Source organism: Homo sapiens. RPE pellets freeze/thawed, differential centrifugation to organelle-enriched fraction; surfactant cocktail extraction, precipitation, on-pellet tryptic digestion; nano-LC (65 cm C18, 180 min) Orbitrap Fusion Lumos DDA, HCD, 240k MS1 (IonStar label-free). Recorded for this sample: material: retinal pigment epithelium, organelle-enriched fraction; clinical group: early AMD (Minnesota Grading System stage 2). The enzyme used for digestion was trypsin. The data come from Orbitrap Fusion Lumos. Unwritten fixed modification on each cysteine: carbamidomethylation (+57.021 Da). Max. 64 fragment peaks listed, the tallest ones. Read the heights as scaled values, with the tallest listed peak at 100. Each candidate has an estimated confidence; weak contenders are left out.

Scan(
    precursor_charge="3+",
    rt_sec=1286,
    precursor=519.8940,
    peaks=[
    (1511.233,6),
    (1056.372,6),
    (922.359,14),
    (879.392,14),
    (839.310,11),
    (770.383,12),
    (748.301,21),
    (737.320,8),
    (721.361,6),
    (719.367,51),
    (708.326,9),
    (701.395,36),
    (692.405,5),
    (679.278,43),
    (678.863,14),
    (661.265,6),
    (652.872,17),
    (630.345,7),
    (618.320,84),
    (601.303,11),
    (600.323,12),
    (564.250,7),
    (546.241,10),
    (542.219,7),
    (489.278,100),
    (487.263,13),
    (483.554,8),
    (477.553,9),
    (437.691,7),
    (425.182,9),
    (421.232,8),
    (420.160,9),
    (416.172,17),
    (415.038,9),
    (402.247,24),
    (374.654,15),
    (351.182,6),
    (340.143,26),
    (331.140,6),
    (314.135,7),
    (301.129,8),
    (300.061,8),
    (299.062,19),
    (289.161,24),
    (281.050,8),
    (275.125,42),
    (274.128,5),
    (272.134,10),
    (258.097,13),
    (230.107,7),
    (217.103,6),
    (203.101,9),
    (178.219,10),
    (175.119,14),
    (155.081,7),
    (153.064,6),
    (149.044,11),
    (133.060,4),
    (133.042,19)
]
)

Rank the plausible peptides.
* HHTTSDCTESLNR (near certain)

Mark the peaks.
133.042 is immonium C(cam) | 175.119 is y1 | 203.101 is int(TT) | 230.107 is b4-H2O^2 | 272.134 is y2-NH3 | 275.125 is b2 | 289.161 is y2 | 331.140 is b6-H2O^2 | 340.143 is b6^2 | 351.182 is y6-H2O^2 | 402.247 is y3 | 420.160 is b7^2 | 489.278 is y4 | 546.241 is b5-H2O | 564.250 is b5 | 618.320 is y5 | 661.265 is b6-H2O | 679.278 is b6 | 719.367 is y6 | 839.310 is b7 | 879.392 is y7

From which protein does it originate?
Visual pigment-like receptor peropsin (RRH, O14718), residues 218 to 230.

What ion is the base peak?
The ion y4 gives the peak at m/z 489.278; it corresponds to the last 4 residues (SLNR), charge 1+.

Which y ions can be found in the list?
y1, y2, y3, y4, y5, y6 and y7.

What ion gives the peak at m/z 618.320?
m/z 618.320 is y5: the last 5 residues (ESLNR), charge 1+.